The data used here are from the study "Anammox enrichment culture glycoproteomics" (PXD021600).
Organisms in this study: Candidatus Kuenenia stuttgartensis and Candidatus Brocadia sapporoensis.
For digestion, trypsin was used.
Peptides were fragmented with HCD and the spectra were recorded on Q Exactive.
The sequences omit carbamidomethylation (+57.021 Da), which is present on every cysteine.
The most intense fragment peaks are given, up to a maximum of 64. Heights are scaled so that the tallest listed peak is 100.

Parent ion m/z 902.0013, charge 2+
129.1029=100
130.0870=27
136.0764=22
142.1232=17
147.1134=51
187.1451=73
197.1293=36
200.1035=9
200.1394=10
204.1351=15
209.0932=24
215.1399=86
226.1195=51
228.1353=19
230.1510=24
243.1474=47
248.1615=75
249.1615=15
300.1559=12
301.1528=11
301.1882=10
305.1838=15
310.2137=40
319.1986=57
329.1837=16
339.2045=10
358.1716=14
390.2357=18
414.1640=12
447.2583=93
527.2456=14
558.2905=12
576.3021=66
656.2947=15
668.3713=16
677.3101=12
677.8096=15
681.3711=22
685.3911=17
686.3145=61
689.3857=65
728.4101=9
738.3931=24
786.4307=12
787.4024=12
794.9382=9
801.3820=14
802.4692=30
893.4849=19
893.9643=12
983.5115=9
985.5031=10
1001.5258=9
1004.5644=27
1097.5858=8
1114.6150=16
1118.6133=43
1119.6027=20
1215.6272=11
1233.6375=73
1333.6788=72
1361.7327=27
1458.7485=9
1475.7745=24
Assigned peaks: y1 = 147.1134, y2 = 248.1615, y3 = 319.1986, y4 = 390.2357, y5 = 447.2583, y6 = 576.3021, y7 = 689.3857, y8 = 802.4692, y10 = 1004.5644, y11 = 1118.6133, y12 = 1233.6375, y13 = 1361.7327, y13²⁺ = 681.3711, y14 = 1475.7745, y14²⁺ = 738.3931, y15²⁺ = 794.9382, b2 = 215.1399, b6 = 685.3911, b9 = 1001.5258, b10 = 1114.6150, y1-H2O = 129.1029, y1-NH3 = 130.0870, y2-H2O = 230.1510, y3-H2O = 301.1882, y6-H2O = 558.2905, y12-H2O = 1215.6272, y14-NH3 = 1458.7485, b2-H2O = 197.1293, b3-H2O = 310.2137, b9-H2O = 983.5115, b10-NH3 = 1097.5858, a2 = 187.1451, p-NH3²⁺ = 893.4849, internal GAA = 200.1035, internal IN-CO = 200.1394, internal IN = 228.1353, internal NK = 243.1474, internal IEG = 300.1559, internal GAAT = 301.1528, internal TIN = 329.1837, internal NKD = 358.1716
Sequence: ITINKDNTTIIEGAATK
Match confidence: very strong
Modified residues: none
Monoisotopic mass: 1801.9785 Da
Precursor error: +5.3 ppm
Share of listed intensity explained: 74%
Protein: Chaperonin GroEL (groEL, Q1PY41)
Protein's organism: Kuenenia stuttgartiensis
Observed mass: 1801.988 Da